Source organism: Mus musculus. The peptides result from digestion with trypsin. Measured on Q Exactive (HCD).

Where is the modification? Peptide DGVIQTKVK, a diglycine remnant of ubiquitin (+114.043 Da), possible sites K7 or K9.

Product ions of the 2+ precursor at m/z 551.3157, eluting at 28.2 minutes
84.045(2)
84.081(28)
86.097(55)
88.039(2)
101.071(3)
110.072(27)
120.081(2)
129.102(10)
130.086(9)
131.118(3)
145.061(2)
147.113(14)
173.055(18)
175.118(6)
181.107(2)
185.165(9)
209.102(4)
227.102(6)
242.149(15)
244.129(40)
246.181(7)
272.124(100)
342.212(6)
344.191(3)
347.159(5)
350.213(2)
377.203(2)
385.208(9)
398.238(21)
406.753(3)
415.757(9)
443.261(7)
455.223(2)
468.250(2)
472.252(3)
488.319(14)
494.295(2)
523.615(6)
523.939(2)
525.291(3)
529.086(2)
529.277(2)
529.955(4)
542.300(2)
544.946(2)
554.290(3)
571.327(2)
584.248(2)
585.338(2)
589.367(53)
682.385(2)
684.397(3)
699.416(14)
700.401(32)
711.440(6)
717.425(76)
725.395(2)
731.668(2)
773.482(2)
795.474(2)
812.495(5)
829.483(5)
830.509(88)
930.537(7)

A modification at K7 accounts for y1 at 147.113 and y2 at 246.181, whereas one at K9 does not. K7 bears the modification, and the peptide is DGVIQTK[GG]VK.

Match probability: 99%
Peak assignments: 147.113 [y1] | 246.181 [y2] | 488.319 [y3] | 589.367 [y4] | 717.425 [y5] | 830.509 [y6] | 415.757 [y6++] | 173.055 [b2] | 272.124 [b3] | 385.208 [b4] | 129.102 [y1-H2O] | 130.086 [y1-NH3] | 699.416 [y5-H2O] | 700.401 [y5-NH3] | 350.213 [y5-H2O++] | 812.495 [y6-H2O] | 406.753 [y6-H2O++] | 88.039 [a1] | 145.061 [a2] | 244.129 [a3] | 242.149 [internal IQ] | 342.212 [internal K[GG]V] | 344.191 [internal TK[GG]] | 398.238 [internal GVIQ] | 443.261 [internal TK[GG]V] | 472.252 [internal QTK[GG]] | 585.338 [internal IQTK[GG]] | 84.045 [imm Q-NH3] | 84.081 [imm K-NH3] | 86.097 [imm L/I] | 101.071 [imm Q]